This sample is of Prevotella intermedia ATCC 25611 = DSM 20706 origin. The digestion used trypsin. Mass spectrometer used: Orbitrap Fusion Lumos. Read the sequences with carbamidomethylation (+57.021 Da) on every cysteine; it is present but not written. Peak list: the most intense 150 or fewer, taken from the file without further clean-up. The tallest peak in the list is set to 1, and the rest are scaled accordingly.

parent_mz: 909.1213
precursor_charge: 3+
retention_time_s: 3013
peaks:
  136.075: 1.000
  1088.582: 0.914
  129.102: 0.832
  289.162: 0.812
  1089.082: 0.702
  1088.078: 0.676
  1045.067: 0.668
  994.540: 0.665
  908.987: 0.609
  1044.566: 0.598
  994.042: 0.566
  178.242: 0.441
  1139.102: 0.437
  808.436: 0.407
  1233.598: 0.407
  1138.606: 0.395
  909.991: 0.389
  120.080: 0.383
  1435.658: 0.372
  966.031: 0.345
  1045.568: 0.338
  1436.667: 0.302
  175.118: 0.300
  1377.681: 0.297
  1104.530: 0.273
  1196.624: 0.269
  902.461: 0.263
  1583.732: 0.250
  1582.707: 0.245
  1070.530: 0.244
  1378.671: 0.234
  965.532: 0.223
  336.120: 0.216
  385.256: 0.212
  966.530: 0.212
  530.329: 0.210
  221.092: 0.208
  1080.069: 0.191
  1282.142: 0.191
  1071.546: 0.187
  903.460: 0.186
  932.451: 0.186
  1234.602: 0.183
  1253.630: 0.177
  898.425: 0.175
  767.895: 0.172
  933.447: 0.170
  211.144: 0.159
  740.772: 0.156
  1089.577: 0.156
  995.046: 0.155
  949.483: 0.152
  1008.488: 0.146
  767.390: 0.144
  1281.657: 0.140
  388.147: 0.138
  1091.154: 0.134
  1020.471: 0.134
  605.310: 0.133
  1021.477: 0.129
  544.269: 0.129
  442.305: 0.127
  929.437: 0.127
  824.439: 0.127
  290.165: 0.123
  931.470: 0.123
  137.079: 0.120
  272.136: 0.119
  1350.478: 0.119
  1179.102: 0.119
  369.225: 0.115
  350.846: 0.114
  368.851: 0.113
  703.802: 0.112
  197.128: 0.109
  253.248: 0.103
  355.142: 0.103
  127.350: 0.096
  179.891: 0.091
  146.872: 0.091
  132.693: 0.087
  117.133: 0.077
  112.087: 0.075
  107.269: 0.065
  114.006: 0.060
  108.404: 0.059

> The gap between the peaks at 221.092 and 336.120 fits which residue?
With a residue mass of 115.027, aspartate (D) matches the gap of 115.028.

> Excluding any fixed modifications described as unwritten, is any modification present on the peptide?
No, none to report.

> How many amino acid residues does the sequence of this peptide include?
The peptide has 26 residues.

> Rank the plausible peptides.
#1 YGDNTSTGLGLLRPFLSGSNALSDNR (prob. 0.99)

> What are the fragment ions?
112.087,R-NH3 immonium
120.080,F immonium
136.075,Y immonium
137.079,Y immonium isotope
175.118,y1
221.092,b2
272.136,y2-NH3
289.162,y2
290.165,y2 isotope
336.120,b3
388.147,internal GDNT
767.390,y14^2+
767.895,y14^2+ isotope
965.532,y18^2+
966.031,y18^2+ isotope
966.530,y18^2+ 2nd isotope
994.042,y19^2+
994.540,y19^2+ isotope
995.046,y19^2+ 2nd isotope
1020.471,y10
1021.477,y10 isotope
1044.566,y20^2+
1045.067,y20^2+ isotope
1045.568,y20^2+ 2nd isotope
1088.078,y21^2+
1088.582,y21^2+ isotope
1089.082,y21^2+ 2nd isotope
1089.577,y21^2+ 3rd isotope
1138.606,y22^2+
1139.102,y22^2+ isotope
1281.657,y25^2+
1377.681,y13

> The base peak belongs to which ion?
The ion Y immonium accounts for m/z 136.075: the immonium ion of tyrosine.

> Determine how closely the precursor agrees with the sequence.
By calculation the m/z is 909.1228, which means an error of -1.7 ppm.

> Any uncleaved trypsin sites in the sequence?
Missed cleavages: none.

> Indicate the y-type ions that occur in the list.
y1, y2, y10, y13, y14, y18, y19, y20, y21, y22 and y25.